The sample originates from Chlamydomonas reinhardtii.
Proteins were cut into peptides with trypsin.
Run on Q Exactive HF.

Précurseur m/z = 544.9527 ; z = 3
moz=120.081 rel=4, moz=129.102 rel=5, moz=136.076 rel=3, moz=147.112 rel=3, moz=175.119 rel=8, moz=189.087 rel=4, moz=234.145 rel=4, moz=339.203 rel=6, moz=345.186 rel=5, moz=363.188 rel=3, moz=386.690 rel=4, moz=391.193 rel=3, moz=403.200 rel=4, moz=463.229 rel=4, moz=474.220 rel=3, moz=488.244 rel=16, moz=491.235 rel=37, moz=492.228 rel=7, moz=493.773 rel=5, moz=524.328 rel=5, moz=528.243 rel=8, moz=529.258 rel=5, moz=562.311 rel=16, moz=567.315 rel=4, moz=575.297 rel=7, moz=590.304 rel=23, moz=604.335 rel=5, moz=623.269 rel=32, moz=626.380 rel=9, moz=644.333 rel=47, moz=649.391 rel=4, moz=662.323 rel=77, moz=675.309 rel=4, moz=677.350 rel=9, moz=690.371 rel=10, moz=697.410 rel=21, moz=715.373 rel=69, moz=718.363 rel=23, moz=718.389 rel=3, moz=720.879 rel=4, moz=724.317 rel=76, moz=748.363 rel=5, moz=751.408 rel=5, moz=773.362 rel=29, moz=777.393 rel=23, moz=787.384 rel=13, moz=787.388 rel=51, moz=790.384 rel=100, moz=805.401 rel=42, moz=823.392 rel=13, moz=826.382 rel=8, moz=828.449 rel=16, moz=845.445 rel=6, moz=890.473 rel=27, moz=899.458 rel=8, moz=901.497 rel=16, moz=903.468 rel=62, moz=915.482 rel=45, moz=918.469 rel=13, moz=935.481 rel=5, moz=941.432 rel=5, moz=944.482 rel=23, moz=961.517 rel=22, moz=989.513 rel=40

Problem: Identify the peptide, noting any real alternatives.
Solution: RGYNVQSLAVGPSER (confident)

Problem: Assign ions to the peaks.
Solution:
  136.076 imm(Y)
  175.119 y1
  391.193 y3
  403.200 b7++
  488.244 y4
  491.235 b4
  528.243 y5-NH3
  562.311 a5
  590.304 b5
  644.333 y6
  690.371 a6
  715.373 y7
  718.363 b6
  787.384 b7-H2O
  805.401 b7
  828.449 y8
  915.482 y9
  918.469 b8
  961.517 a9
  989.513 b9

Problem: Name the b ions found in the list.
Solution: b4, b5, b6, b7, b8 and b9.

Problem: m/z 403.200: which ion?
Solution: m/z 403.200 is labelled b7++, which refers to the first 7 residues (RGYNVQS), charge 2+.

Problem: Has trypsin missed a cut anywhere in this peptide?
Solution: The number of missed sites is 1: after R1.

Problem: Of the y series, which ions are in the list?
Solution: y1, y3, y4, y6, y7, y8 and y9.